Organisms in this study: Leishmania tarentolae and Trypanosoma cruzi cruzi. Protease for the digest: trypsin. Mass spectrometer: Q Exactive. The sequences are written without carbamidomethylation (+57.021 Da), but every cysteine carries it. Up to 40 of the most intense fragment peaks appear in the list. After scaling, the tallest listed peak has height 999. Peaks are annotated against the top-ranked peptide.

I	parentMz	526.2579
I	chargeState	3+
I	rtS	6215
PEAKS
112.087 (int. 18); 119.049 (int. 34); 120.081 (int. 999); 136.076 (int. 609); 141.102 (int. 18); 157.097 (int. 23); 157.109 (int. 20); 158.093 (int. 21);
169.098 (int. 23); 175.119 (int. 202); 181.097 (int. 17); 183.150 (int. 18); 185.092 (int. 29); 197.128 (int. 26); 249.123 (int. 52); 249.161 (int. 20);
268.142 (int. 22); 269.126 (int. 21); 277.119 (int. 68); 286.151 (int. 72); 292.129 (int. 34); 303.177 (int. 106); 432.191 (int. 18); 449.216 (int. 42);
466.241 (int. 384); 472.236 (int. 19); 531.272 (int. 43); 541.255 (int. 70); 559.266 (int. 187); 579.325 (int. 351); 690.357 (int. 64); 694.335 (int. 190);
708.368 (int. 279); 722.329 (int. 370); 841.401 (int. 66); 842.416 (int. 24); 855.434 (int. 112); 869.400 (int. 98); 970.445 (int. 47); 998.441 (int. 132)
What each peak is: y1 175.119, y2 303.177, y3 466.241, y4 579.325, y5 708.368, y6 855.434, b4 472.236, b5 559.266, b6 722.329, b7 869.400, b8 998.441, y1-H2O 157.109, y1-NH3 158.093, y2-NH3 286.151, y3-NH3 449.216, y5-H2O 690.357, b5-H2O 541.255, a5 531.272, a6 694.335, a7 841.401, a8 970.445, internal FE-CO 249.123, internal FE 277.119, internal YQ 292.129, imm. R-NH3 112.087, imm. F 120.081, imm. Y 136.076
Interpretation: RPMSSYFELYQR - favoured / RPM(+15.99)ASYFELYQR - outside chance